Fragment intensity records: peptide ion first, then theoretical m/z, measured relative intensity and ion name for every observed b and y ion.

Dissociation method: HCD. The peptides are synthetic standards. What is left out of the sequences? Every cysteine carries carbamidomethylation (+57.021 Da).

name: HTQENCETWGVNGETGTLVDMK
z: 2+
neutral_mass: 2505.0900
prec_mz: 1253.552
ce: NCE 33
x: [147.113, 239.114, 278.153, 367.172, 393.180, 492.249, 496.215, 605.333, 610.258, 706.380, 763.402, 864.450, 899.331, 1000.379, 1050.514, 1164.557, 1186.458, 1243.480, 1320.646, 1342.548]
rel: [440, 533, 1000, 121, 672, 330, 235, 254, 191, 184, 224, 341, 262, 235, 171, 161, 143, 135, 166, 189]
label: ["y1", "b2", "y2", "b3", "y3", "y4", "b4", "y5", "b5", "y6", "y7", "y8", "b7", "b8", "y10", "y11", "b9", "b10", "y13", "b11"]

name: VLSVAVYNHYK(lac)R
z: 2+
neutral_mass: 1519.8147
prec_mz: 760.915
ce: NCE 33
x: [175.119, 213.160, 300.192, 375.235, 399.260, 470.297, 526.270, 538.298, 561.788, 654.838, 675.357, 711.380, 789.400, 952.464, 1051.532, 1122.569, 1221.637, 1308.670]
rel: [413, 331, 279, 95, 56, 97, 120, 117, 155, 206, 208, 61, 391, 840, 617, 1000, 274, 571]
label: ["y1", "b2", "b3", "y2", "b4", "b5", "y7++", "y3", "y8++", "y10++", "y4", "y11++", "y5", "y6", "y7", "y8", "y9", "y10"]

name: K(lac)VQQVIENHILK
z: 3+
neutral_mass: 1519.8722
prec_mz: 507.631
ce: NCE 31
x: [147.113, 187.144, 214.629, 255.674, 260.197, 278.658, 300.192, 312.695, 328.192, 373.281, 428.250, 433.758, 449.256, 483.293, 510.340, 547.322, 556.309, 574.807, 611.351, 624.383, 631.349, 655.377, 660.885, 753.425, 768.461, 866.509, 965.578, 1093.636]
rel: [1000, 23, 4, 20, 236, 47, 385, 34, 44, 100, 250, 84, 51, 14, 107, 66, 469, 131, 98, 198, 64, 310, 14, 579, 4, 427, 131, 65]
label: ["y1", "y3++", "b3++", "y4++", "y2", "b4++", "b2", "y5++", "b5++", "y3", "b3", "y7++", "b7++", "y8++", "y4", "y9++", "b4", "b9++", "y10++", "y5", "b10++", "b5", "y11++", "y6", "b6", "y7", "y8", "y9"]

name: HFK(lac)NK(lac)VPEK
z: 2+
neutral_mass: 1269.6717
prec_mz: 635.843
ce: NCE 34
x: [147.113, 276.155, 285.135, 373.208, 400.208, 472.277, 485.251, 599.294, 786.436, 799.410, 898.478, 986.552, 1133.620]
rel: [345, 120, 302, 1000, 333, 80, 101, 106, 45, 441, 561, 149, 105]
label: ["y1", "y2", "b2", "y3", "b5++", "y4", "b3", "b4", "y6", "b5", "b6", "y7", "y8"]

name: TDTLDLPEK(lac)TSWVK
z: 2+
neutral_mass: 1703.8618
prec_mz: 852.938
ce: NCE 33
x: [147.113, 217.082, 246.181, 318.130, 431.214, 432.261, 519.293, 523.779, 546.241, 620.340, 820.456, 949.499, 1046.552, 1159.636, 1274.663, 1488.794]
rel: [140, 295, 67, 275, 41, 58, 105, 100, 191, 134, 95, 68, 1000, 178, 265, 29]
label: ["y1", "b2", "y2", "b3", "b4", "y3", "y4", "y8++", "b5", "y5", "y6", "y7", "y8", "y9", "y10", "y12"]

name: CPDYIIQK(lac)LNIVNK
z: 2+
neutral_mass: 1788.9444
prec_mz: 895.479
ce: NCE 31
x: [147.113, 261.156, 360.224, 587.351, 700.435, 815.464, 900.551, 1028.610, 1141.694]
rel: [203, 735, 486, 599, 741, 272, 360, 975, 1000]
label: ["y1", "y2", "y3", "y5", "y6", "y13++", "y7", "y8", "y9"]